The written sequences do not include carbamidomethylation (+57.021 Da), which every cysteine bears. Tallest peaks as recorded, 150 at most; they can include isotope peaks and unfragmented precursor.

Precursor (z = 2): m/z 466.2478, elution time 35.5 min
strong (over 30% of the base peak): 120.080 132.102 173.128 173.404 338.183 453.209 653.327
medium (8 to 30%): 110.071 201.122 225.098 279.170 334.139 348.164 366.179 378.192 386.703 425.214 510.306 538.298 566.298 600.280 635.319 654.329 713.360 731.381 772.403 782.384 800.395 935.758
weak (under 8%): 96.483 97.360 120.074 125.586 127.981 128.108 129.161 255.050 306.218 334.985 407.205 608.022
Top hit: SLSHLDFL (prob. 0.98)
Molecular formula: C43H66N10O13
Calculated mass: 930.4811 Da
Precursor mass error: -0.0 ppm
Taxon: Ferrimicrobium acidiphilum
Neutral mass: 930.481 Da
Explained peaks:
132.102 → y(1)
279.170 → y(2)
201.122 → b(2)
425.214 → b(4)
538.298 → b(5)
653.327 → b(6)
800.395 → b(7)
713.360 → y(6)-H2O
407.205 → b(4)-H2O
635.319 → b(6)-H2O
782.384 → b(7)-H2O
173.128 → a(2)
510.306 → a(5)
772.403 → a(7)
225.098 → int(SH)
338.183 → int(LSH)
366.179 → int(HLD)
453.209 → int(SHLD)
110.071 → H immonium
120.080 → F immonium
654.329 → b(6) isotope

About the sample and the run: The sample comes from Ferrimicrobium acidiphilum DSM 19497. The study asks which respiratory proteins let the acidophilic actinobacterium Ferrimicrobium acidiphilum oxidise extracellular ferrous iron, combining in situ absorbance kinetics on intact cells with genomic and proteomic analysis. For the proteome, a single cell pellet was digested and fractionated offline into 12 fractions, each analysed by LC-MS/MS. Peptides were produced with trypsin as the protease. Measured on Orbitrap Fusion (HCD).